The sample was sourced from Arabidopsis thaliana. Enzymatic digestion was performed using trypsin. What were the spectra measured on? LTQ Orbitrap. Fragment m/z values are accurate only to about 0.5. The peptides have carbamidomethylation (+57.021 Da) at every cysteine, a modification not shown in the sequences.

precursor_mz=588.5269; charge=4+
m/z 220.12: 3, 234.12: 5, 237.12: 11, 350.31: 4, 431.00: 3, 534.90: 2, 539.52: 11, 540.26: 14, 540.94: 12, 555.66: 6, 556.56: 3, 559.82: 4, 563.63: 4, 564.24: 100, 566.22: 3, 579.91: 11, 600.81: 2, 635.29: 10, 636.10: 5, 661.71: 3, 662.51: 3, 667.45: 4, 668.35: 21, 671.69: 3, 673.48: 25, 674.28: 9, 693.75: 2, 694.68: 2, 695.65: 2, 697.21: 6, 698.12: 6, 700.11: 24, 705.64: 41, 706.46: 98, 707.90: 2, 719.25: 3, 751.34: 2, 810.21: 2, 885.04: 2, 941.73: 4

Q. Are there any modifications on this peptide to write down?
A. Yes, report phosphorylation on S6.

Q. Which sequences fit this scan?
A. VHLSES(+79.97)PKAASSTQEAERESK, very likely / VHLS(+79.97)ESPKAASSTQEAERESK, long shot

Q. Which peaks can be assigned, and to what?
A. {"y2": 234.12, "b2": 237.12, "b3": 350.31, "b8-98^2": 431.00, "y15^3": 540.26, "parent-98^4": 564.24, "b5": 566.22, "b6-98": 635.29, "b6-98 M+1": 636.10, "y12^2": 661.71, "y18^3": 668.35, "y13^2": 697.21, "y19^3": 705.64, "y6": 719.25, "y15^2": 810.21}

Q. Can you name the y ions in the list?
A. y2, y6, y12, y13, y15, y18 and y19.

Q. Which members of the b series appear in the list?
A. b2, b3 and b5.